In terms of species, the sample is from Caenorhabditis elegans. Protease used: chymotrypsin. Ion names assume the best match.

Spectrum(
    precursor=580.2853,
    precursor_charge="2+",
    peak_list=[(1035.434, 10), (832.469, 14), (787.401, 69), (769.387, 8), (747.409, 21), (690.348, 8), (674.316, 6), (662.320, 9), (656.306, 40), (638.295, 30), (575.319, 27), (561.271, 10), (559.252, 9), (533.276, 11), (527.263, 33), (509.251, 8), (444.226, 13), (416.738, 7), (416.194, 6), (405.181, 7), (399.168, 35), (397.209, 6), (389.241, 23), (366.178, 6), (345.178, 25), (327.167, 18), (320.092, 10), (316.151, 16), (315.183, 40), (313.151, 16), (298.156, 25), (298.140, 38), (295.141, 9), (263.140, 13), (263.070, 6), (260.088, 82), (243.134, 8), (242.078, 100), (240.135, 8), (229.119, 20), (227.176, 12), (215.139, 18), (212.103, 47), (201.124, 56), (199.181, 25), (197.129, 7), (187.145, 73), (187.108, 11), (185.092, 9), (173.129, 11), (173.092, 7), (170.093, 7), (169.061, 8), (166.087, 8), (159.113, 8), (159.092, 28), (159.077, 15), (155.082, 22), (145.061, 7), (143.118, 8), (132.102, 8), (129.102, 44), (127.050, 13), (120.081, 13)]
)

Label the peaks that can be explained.
132.102 (y1); 389.241 (y3); 575.319 (y4); 690.348 (y5); 787.401 (y6); 145.061 (b2); 260.088 (b3); 243.134 (y2-H2O); 769.387 (y6-H2O); 127.050 (b2-H2O); 242.078 (b3-H2O); 298.140 (SDI-H2O internal); 316.151 (SDI internal); 399.168 (PDW internal); 444.226 (WKE internal); 527.263 (PDWK internal); 559.252 (DWKE internal); 656.306 (PDWKE internal); 159.092 (immonium W)

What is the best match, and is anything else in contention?
1. GSDIPDWKEL, probability 99%

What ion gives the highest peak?
m/z: 242.078 | Ion: b3-H2O | Description: the first 3 residues (GSD), charge 1+ after loss of water

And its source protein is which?
UDP-glucuronosyltransferase (ugt-26, H2KYQ0), residues 237 to 246.

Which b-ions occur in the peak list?
b2 and b3.